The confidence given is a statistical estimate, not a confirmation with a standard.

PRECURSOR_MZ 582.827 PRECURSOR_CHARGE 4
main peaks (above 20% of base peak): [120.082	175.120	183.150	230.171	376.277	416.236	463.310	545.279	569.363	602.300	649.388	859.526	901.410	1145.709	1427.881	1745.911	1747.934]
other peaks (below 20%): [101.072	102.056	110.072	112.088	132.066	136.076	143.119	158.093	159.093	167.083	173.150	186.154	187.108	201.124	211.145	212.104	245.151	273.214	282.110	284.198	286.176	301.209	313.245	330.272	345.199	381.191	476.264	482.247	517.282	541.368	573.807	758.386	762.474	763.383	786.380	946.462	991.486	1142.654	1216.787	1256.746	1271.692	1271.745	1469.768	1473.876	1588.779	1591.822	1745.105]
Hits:
  [+229.1629]-ADEGPSDPNK[+229.1629]PLWSK[+229.1629] 0.99
Elemental formula: C96[13C]12H169N22[15N]3O31 | Monoisotopic mass: 2327.2730 Da | Matched intensity: 52% | Protein match: Cell division protein ftsN (H16_A0160, Q0KFA9) | Position in protein: 75-89 | Protein's organism: Cupriavidus necator | Precursor neutral mass: 2327.279 Da | Order not shown by the fragments: P5-S6, P8-N9
Fragment assignments: 376.277 (y1) | 463.310 (y2) | 649.388 (y3) | 762.474 (y4) | 859.526 (y5) | 1216.787 (y6) | 1427.881 (y8) | 301.209 (b1) | 416.236 (b2) | 545.279 (b3) | 602.300 (b4) | 786.380 (b6) | 901.410 (b7) | 1469.768 (b10) | 273.214 (a1) | 517.282 (a3) | 758.386 (a6) | 569.363 (internal PNK[+229.1629]) | 102.056 (immonium E) | 159.093 (immonium W) | 230.171 (cleaved tag)

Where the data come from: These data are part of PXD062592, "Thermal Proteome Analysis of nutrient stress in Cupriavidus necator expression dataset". The analysed material came from Cupriavidus necator H16. Sample conditions: strain: H16; material: cells. Enzyme used for proteolysis: trypsin. These spectra were measured on Q Exactive. These are deconvoluted peaks, so an ion of higher charge, the precursor included, can appear at its 1+ m/z.